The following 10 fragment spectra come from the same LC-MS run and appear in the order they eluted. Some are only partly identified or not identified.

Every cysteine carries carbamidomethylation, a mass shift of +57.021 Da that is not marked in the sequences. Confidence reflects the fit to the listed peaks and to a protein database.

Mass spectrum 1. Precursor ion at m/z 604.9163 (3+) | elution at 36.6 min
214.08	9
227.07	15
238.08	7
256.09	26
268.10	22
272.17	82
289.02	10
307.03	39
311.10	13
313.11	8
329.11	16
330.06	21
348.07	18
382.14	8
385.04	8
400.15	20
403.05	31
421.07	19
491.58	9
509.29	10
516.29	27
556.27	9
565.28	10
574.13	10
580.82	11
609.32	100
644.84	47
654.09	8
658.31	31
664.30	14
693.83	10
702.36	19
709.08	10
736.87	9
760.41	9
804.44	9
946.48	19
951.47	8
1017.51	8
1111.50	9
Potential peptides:
  SGS[Phospho]DAGEARPPTPAS[Phospho]PR | about even, 45%
  S[Phospho]GSDAGEARPPTPAS[Phospho]PR | about even, 45%
Positional isomers that this scan does not fully resolve.
Marked peaks, assuming the first:
mz,ion
272.17,y2
565.28,y10²⁺
658.31,y12²⁺
693.83,y13²⁺
509.29,y5-H3PO4
804.44,y8-H3PO4
516.29,y10-H3PO4²⁺
556.27,y10-H2O²⁺
580.82,y11-H3PO4²⁺
609.32,y12-H3PO4²⁺
644.84,y13-H3PO4²⁺
702.36,y14-H3PO4²⁺
214.08,b3-H3PO4
329.11,b4-H3PO4
400.15,b5-H3PO4

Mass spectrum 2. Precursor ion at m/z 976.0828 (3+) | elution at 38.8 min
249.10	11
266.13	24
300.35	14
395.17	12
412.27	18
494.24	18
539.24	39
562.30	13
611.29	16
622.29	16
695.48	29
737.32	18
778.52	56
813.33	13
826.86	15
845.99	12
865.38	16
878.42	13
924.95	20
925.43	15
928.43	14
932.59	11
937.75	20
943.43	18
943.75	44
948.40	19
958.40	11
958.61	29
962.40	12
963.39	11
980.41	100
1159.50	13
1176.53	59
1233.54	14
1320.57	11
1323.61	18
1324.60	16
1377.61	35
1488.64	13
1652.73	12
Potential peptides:
  HQEVQDQDPVFQGSDSSGYQS[Phospho]DHKK | more likely than not, 75%
  HQEVQDQDPVFQGSDS[Phospho]SGYQSDHKK | less likely, 10%
  HQEVQDQDPVFQGSDSS[Phospho]GYQSDHKK | less likely, 5%
Positional isomers that this scan does not fully resolve.
Marked peaks, assuming the first:
mz,ion
412.27,y3
266.13,b2
395.17,b3
494.24,b4
622.29,b5
737.32,b6
865.38,b7
980.41,b8
539.24,b9²⁺
1176.53,b10
1323.61,b11
1233.54,y11-H3PO4
1320.57,y12-H3PO4
1377.61,y13-H3PO4
1652.73,y15-H3PO4
826.86,y15-H3PO4²⁺
924.95,y17-H3PO4²⁺
249.10,b2-NH3
962.40,b8-H2O
963.39,b8-NH3
1159.50,b10-NH3
943.43,prec-H3PO4³⁺

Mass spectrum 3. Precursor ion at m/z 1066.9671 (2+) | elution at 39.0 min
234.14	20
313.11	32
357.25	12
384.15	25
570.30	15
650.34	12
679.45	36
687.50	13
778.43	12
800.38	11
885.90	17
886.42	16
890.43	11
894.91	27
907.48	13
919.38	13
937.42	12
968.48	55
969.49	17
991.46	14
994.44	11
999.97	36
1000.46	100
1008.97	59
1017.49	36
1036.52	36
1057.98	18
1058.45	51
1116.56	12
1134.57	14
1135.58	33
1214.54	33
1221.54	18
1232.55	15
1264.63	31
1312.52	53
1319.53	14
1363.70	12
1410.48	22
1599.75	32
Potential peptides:
  QSNASS[Phospho]DVEVEEKETSVSK | about even, 60%
  QSNAS[Phospho]SDVEVEEKETSVSK | less likely, 30%
Positional isomers that this scan does not fully resolve.
Marked peaks, assuming the first:
mz,ion
234.14,y2
650.34,y6
778.43,y7
907.48,y8
1036.52,y9
1135.58,y10
1264.63,y11
1363.70,y12
994.44,y18-NH3²⁺
313.11,b3-NH3
384.15,b4-NH3
1058.45,prec-NH3²⁺

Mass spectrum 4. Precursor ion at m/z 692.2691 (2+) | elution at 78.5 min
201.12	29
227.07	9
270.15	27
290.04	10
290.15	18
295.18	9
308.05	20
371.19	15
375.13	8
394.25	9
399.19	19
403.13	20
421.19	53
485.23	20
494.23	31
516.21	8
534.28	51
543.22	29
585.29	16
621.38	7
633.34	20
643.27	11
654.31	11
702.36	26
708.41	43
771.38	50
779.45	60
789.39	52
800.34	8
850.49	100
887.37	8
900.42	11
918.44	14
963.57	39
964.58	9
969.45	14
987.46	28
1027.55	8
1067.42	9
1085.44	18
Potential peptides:
  SLS[Phospho]ESS[Phospho]VIMDR | almost certain, 98%
Marked peaks:
mz,ion
290.15,y2
421.19,y3
534.28,y4
633.34,y5
800.34,y6
887.37,y7
201.12,b2
702.36,y6-H3PO4
789.39,y7-H3PO4
918.44,y8-H3PO4
1085.44,y9-H3PO4
543.22,y9-H3PO4²⁺
270.15,b3-H3PO4
399.19,b4-H3PO4
643.27,prec-H3PO4²⁺

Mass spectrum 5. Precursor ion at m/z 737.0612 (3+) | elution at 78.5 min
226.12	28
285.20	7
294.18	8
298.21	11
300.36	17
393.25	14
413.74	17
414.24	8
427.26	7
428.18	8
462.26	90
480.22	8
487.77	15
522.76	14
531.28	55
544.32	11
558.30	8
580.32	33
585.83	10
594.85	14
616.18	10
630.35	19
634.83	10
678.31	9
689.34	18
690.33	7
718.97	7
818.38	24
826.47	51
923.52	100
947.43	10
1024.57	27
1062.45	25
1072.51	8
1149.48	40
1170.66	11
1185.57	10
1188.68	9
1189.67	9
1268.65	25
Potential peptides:
  KRPES[Phospho]PPSILTPPVVPTADK | highly likely, 85%
  KRPESPPS[Phospho]ILTPPVVPTADK | less likely, 5%
Positional isomers that this scan does not fully resolve.
Marked peaks, assuming the first:
mz,ion
531.28,y5
630.35,y6
826.47,y8
413.74,y8²⁺
923.52,y9
462.26,y9²⁺
1024.57,y10
285.20,b2
480.22,b8²⁺
1072.51,b9
580.32,b5-H3PO4
487.77,b9-H3PO4²⁺
544.32,b10-H3PO4²⁺
1188.68,b11-H3PO4
1268.65,b11-H2O
594.85,b11-H3PO4²⁺
634.83,b11-H2O²⁺
294.18,int PPV
393.25,int PPVV

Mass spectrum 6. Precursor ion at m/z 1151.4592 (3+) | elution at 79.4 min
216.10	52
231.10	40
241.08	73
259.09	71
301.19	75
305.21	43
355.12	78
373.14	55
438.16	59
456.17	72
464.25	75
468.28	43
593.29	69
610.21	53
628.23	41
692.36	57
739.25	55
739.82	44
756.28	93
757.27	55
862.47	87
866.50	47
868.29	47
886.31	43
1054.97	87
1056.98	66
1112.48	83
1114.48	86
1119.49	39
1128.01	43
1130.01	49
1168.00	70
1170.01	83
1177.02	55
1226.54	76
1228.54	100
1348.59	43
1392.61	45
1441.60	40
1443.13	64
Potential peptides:
  EENTGNEEVEDGTEETLS[Phospho]QHS[Phospho]DGIVEYGPK | more likely than not, 80%
Marked peaks:
mz,ion
301.19,y3
464.25,y4
593.29,y5
692.36,y6
862.47,y8
259.09,b2
373.14,b3
739.82,y13-H3PO4²⁺
1054.97,y19-H3PO4²⁺
1112.48,y20-H3PO4²⁺
1226.54,y22-H3PO4²⁺
241.08,b2-H2O
355.12,b3-H2O
456.17,b4-H2O
628.23,b6-NH3
756.28,b7-H2O
757.27,b7-NH3
886.31,b8-NH3
231.10,a2
216.10,int NT

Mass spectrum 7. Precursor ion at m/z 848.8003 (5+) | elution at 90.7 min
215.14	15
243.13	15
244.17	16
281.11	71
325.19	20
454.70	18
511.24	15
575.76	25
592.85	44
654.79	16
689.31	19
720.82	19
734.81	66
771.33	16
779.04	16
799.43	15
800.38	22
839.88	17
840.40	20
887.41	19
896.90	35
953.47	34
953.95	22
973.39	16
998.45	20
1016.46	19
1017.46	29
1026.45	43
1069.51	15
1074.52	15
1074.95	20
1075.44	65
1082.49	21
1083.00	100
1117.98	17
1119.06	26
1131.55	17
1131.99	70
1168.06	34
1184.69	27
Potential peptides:
  DREGPTDHLESACPLNLPLQNNHTAADM[Oxidation]YLSPVRS[Phospho]PK | about even, 60%
  DREGPTDHLESACPLNLPLQNNHTAADM[Oxidation]YLS[Phospho]PVRSPK | less likely, 25%
Positional isomers that this scan does not fully resolve.
Marked peaks, assuming the first:
mz,ion
244.17,y2
1168.06,y20²⁺
779.04,y20³⁺
771.33,b7
454.70,b8²⁺
511.24,b9²⁺
575.76,b10²⁺
654.79,b12²⁺
734.81,b13²⁺
839.88,b15²⁺
896.90,b16²⁺
1119.06,y20-H3PO4²⁺
325.19,int PLN

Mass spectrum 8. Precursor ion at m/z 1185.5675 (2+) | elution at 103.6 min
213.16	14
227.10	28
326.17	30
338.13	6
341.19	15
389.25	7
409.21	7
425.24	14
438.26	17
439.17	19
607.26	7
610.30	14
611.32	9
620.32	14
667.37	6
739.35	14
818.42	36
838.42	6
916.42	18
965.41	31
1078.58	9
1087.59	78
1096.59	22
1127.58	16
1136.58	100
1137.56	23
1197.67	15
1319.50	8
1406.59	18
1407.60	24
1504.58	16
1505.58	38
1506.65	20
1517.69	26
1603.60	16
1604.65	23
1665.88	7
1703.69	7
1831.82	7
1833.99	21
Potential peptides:
  TRT[Phospho]PASINAT[Phospho]PANINLADLTR | about even, 40%
  TRT[Phospho]PAS[Phospho]INATPANINLADLTR | less likely, 10%
  T[Phospho]RTPASINAT[Phospho]PANINLADLTR | less likely, 10%
Positional isomers that this scan does not fully resolve.
Marked peaks, assuming the first:
mz,ion
389.25,y3
1197.67,y11
439.17,b3
607.26,b5
1665.88,y16-H3PO4
1833.99,y18-H3PO4
341.19,b3-H3PO4
1136.58,prec-H3PO4²⁺

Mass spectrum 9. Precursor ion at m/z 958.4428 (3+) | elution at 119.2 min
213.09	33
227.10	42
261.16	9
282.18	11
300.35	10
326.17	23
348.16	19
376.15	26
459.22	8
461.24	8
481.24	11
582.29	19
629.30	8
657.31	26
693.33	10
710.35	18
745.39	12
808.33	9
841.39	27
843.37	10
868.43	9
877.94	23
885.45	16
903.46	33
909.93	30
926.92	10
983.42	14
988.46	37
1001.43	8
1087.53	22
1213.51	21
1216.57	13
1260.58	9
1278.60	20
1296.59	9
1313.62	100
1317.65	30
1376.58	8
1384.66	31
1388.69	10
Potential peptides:
  QLAYS[Phospho]TVGTPDYIAPEVFMQTGYNK | more likely than not, 80%
  QLAYST[Phospho]VGTPDYIAPEVFMQTGYNK | less likely, 20%
Positional isomers that this scan does not fully resolve.
Marked peaks, assuming the first:
mz,ion
261.16,y2
481.24,y4
582.29,y5
710.35,y6
841.39,y7
988.46,y8
1087.53,y9
1216.57,y10
1313.62,y11
657.31,y11²⁺
1384.66,y12
843.37,b7
1001.43,b9
1213.51,b11
1376.58,b12
693.33,y6-NH3
1296.59,y11-NH3
459.22,b4-NH3
745.39,b7-H3PO4
903.46,b9-H3PO4
983.42,b9-H2O
1278.60,b12-H3PO4
213.09,int PD
227.10,int PE
282.18,int IAP
326.17,int PEV
376.15,int PDY

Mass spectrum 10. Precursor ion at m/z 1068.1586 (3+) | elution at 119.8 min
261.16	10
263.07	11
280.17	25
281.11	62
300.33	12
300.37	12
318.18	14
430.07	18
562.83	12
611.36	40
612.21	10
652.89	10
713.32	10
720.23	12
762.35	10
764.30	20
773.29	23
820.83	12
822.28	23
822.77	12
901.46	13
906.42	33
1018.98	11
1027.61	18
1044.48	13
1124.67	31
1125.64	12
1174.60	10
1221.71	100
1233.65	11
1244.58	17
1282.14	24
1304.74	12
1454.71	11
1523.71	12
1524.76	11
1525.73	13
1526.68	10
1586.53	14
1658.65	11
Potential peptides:
  DM[Oxidation]S[Phospho]PLSETEMALGKDVT[Phospho]PPPETEVVLIK | more likely than not, 75%
  DM[Oxidation]S[Phospho]PLS[Phospho]ETEMALGKDVTPPPETEVVLIK | less likely, 5%
  DM[Oxidation]S[Phospho]PLSET[Phospho]EMALGKDVTPPPETEVVLIK | less likely, 5%
Positional isomers that this scan does not fully resolve.
Marked peaks, assuming the first:
mz,ion
1027.61,y9
1124.67,y10
562.83,y10²⁺
1221.71,y11
611.36,y11²⁺
1282.14,y23²⁺
263.07,b2
430.07,b3
1304.74,y12-H3PO4

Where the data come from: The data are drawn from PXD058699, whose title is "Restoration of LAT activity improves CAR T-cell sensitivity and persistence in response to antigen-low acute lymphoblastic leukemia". Organism: Homo sapiens. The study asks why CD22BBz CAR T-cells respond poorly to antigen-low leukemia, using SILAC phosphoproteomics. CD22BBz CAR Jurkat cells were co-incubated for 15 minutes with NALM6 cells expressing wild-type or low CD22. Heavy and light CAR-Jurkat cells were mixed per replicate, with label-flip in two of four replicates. Proteolytic enzyme: trypsin. Fragmentation: HCD; instrument: Q Exactive HF-X.